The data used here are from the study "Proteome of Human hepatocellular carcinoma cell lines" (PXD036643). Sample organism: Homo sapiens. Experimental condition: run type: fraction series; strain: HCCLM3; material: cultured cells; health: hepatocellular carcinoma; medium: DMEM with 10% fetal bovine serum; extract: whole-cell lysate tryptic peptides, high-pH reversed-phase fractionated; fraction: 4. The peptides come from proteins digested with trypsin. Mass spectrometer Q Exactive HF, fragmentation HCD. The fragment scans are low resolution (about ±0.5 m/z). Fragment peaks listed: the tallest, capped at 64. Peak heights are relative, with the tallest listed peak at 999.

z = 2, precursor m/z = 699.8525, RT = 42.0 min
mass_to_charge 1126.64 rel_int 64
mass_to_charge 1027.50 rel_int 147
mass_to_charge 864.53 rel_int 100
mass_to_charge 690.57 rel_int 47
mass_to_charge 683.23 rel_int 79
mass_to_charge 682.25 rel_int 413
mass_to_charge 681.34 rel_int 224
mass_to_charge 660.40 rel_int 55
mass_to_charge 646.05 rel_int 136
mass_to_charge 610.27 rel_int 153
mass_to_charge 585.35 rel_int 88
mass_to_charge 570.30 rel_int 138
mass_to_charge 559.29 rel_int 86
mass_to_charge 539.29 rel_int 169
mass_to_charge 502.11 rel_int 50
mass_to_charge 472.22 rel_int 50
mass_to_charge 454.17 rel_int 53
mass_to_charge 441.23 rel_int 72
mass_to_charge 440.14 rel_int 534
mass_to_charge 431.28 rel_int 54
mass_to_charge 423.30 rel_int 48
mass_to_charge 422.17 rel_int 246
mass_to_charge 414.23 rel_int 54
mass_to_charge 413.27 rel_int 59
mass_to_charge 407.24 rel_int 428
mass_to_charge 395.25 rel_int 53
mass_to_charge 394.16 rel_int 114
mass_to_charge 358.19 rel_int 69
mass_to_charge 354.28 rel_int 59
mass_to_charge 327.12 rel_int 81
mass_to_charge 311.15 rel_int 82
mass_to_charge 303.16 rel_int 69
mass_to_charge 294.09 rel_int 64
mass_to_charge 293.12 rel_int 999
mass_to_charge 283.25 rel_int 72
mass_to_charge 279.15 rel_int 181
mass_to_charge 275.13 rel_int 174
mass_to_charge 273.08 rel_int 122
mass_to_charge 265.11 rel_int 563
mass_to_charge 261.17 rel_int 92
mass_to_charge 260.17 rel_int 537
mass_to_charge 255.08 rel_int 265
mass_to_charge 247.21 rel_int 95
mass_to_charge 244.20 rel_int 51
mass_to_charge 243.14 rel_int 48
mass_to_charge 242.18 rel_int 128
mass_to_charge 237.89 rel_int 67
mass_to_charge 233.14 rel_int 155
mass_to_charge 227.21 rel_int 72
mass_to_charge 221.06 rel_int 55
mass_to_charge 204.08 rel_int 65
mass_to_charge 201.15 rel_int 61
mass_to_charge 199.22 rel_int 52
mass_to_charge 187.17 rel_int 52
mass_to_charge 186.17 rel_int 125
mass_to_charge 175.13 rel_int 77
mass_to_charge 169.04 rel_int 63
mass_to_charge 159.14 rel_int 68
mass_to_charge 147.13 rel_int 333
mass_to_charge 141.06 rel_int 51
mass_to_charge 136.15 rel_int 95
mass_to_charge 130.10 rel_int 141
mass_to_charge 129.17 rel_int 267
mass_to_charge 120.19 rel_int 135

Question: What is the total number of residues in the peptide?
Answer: Number of residues: 14.

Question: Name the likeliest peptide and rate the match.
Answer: ANSVYGFTGAQVGK
Conf.: 0.99

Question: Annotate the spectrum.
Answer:
ion	m/z
immonium F	120.19
y1-H2O	129.17
immonium Y	136.15
y1	147.13
b2-NH3	169.04
b2 or y2-H2O	186.17
y2	204.08
b3-H2O	255.08
b3	273.08
y3	303.16
b4-H2O	354.28
y4-H2O	413.27
y4	431.28
y5	502.11
y6	559.29
y7	660.40
y9	864.53
y10	1027.50
y11	1126.64

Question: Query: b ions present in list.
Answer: b3.